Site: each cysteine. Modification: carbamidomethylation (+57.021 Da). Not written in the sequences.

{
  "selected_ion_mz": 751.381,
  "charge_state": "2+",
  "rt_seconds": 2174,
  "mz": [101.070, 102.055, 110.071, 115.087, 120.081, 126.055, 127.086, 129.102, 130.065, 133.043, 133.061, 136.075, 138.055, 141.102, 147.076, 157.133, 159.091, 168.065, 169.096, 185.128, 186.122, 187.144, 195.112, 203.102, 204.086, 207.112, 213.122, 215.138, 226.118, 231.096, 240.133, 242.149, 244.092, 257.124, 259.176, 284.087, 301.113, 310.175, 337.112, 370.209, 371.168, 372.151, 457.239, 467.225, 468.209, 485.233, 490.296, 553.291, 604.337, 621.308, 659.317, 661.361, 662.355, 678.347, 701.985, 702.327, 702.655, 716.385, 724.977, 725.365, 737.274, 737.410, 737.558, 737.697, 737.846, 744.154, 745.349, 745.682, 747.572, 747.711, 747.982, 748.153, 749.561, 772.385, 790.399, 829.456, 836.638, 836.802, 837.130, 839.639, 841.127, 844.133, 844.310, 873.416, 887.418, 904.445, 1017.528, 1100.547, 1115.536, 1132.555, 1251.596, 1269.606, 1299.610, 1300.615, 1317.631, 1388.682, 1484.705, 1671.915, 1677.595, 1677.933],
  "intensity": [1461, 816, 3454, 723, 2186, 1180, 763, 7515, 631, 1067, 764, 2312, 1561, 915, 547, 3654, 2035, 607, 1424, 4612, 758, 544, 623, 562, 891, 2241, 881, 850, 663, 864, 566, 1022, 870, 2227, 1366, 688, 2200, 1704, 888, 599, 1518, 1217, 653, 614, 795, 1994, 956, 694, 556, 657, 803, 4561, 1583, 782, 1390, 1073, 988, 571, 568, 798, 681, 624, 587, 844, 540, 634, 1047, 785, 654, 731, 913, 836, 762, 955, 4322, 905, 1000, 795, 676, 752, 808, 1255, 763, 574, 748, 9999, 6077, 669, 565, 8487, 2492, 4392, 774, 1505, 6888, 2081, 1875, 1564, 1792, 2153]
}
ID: IAGQDLNEGNRTLT (99%)
Mods: none | Theoretical neutral mass: 1500.7532 Da | Protein: Plastin-2 (Lcp1, Q61233) | Location: 478-491 | Species: Mus musculus | Neutral mass: 1500.747 Da
Fragment matches:
101.070  immonium Q
102.055  y1-H2O
157.133  a2
185.128  b2
215.138  y2-H2O
242.149  b3
244.092  internal QD
257.124  internal AGQ
301.113  internal GQD
370.209  b4
372.151  internal AGQD
457.239  a5
467.225  b5-H2O
468.209  b5-NH3
485.233  b5
490.296  y4
604.337  y5
659.317  y12 2+
661.361  y6
772.385  y7-H2O
790.399  y7
887.418  y8-NH3
904.445  y8
1017.528  y9
1115.536  y10-NH3
1132.555  y10
1251.596  b12-H2O
1269.606  b12
1299.610  y12-H2O
1300.615  y12-NH3
1317.631  y12
1388.682  y13

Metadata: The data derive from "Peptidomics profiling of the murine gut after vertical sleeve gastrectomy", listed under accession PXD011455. Sample from Mus musculus. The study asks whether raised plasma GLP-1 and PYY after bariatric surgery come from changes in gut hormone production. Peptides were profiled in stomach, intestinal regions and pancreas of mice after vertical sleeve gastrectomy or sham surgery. The sample: extract: 80% acetonitrile supernatant, HLB solid phase extraction, reduced and alkylated peptides. Was there a digestion step? No, the peptides were measured without protease treatment. Instrument for these spectra: Q Exactive.